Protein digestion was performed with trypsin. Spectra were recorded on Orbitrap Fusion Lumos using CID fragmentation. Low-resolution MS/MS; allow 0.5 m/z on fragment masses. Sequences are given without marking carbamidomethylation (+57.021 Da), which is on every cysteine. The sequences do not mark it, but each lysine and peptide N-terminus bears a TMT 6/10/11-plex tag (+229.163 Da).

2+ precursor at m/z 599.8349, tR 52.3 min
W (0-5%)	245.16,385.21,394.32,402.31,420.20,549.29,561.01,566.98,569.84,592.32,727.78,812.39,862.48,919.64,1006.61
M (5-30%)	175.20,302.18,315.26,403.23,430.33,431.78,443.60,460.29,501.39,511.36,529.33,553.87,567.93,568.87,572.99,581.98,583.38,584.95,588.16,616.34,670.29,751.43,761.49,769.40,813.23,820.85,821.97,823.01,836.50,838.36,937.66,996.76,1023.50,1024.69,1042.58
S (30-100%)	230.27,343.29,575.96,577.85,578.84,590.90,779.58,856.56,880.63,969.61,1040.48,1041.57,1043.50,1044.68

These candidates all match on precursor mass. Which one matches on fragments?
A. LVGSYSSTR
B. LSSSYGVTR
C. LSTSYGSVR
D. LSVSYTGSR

Best fit: D
How many b and y ions does each candidate match? 5 for A, 8 for B, 8 for C and 15 for D.

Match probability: 99%
Assignments:
175.20  y1
245.16  y2-NH3
302.18  y3-NH3
315.26  a1
343.29  b1
385.21  y7^2+
403.23  y4-NH3
420.20  y4
430.33  b2
501.39  a3
511.36  b3-H2O
529.33  b3
583.38  y5
590.90  precursor-H2O^2+
616.34  b4
670.29  y6
761.49  b5-H2O
769.40  y7
779.58  b5
838.36  y8-H2O
856.56  y8
862.48  b6-H2O
880.63  b6
919.64  b7-H2O
937.66  b7
1006.61  b8-H2O
1024.69  b8